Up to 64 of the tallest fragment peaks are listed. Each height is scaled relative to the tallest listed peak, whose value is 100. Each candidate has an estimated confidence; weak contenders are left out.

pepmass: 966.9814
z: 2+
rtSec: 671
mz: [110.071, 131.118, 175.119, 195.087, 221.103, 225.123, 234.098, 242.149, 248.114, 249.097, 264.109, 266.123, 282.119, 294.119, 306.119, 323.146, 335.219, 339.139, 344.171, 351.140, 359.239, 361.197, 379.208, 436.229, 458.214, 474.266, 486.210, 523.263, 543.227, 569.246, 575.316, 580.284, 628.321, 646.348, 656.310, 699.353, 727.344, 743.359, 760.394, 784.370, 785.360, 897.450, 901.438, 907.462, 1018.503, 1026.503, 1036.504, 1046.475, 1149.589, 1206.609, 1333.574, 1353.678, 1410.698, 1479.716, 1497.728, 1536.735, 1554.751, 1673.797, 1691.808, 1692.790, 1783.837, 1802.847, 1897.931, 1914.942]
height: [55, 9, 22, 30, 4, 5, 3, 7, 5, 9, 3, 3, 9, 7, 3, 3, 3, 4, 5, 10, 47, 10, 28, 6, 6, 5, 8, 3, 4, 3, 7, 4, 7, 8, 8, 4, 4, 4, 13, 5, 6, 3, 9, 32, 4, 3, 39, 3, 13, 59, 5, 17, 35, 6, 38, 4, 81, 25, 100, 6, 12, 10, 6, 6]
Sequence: IQHGSGFGIEFNATDALR (confidence 99%)
Mods: none | Matched intensity: 84%
Peak identities: y16 (1691.808) | y15 (1554.751) | y11 (1206.609) | H immonium (110.071) | y3 (359.239) | y9 (1036.504) | y14 (1497.728) | y13 (1410.698) | y8 (907.462) | int. HG (195.087) | b3 (379.208) | y16-18 (1673.797) | y1 (175.119) | y12 (1353.678) | y7 (760.394) | y10 (1149.589) | y17-17 (1802.847) | b3-18 (361.197) | y17-18(2+) (901.438) | int. HGS (282.119) | y6 (646.348) | y5 (575.316) | b2 (242.149) | y14-18 (1479.716) | b4 (436.229) | y4 (474.266) | b2-17 (225.123) | b8 (784.370) | b7 (727.344) | int. HGSG (339.139) | a7 (699.353) | y15-18 (1536.735) | y9-18 (1018.503) | b6 (580.284) | b9 (897.450) | b5 (523.263) | int. QH (266.123) | int. HGS-18 (264.109) | int. QHG (323.146) | b10 (1026.503)

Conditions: Proteolysis: trypsin. The instrument used was Orbitrap Fusion Lumos.